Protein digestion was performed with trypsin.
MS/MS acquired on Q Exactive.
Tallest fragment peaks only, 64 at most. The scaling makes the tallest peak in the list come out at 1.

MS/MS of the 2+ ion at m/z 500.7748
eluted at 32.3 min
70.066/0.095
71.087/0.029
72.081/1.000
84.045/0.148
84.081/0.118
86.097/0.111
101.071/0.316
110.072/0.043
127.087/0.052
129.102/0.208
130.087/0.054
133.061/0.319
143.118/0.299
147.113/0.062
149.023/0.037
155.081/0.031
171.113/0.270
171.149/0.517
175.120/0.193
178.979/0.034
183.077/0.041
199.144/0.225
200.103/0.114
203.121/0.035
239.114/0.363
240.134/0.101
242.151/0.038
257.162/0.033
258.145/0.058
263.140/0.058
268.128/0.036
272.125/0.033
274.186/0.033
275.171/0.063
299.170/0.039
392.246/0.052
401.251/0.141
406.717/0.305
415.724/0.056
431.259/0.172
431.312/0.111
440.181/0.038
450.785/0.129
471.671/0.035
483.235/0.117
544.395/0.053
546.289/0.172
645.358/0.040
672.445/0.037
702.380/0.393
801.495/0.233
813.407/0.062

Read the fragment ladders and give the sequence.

For the precursor at m/z 500.7748 in charge state 2+, the neutral mass is 999.535 Da.

Start at 19.018 (water plus a proton) and follow the y series from the C-terminus:
y1 147.113: +128.095 = K
y2 275.171: +128.058 = Q
y? 431.259: +156.088 = maybe R, or G + V; order not shown
y? 546.289: +115.030 = D
y? 645.358: +99.069 = V
y? 702.380: +57.022 = G
Step from the last y ion to MH+: 298.16 = unidentified residues

b-ion series, N-terminus onward, starting at 1.007 (a proton):
b2 171.113: +170.106 = maybe A + V, or G + L/I; order not shown
b3 299.170: +128.057 = Q

Putting the steps together: [170.106]QGVD[156.088]QK. This is not a full sequence.

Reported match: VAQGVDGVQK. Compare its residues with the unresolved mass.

170.106 = VA (calculated 170.106)
156.088 = GV (calculated 156.090)
The whole peptide comes to 999.535 Da, against 999.535 measured.

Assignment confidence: very high
Peak annotations: 72.081 immonium V, 84.045 immonium Q-NH3, 84.081 immonium K-NH3, 101.071 immonium Q, 129.102 y1-H2O, 130.087 y1-NH3, 143.118 a2, 147.113 y1, 171.113 b2, 200.103 int(AQ), 257.162 y2-H2O, 258.145 y2-NH3, 272.125 int(GVD), 275.171 y2, 299.170 b3, 406.717 y8-H2O++, 415.724 y8++, 431.259 y4, 546.289 y5, 645.358 y6, 702.380 y7, 813.407 y8-NH3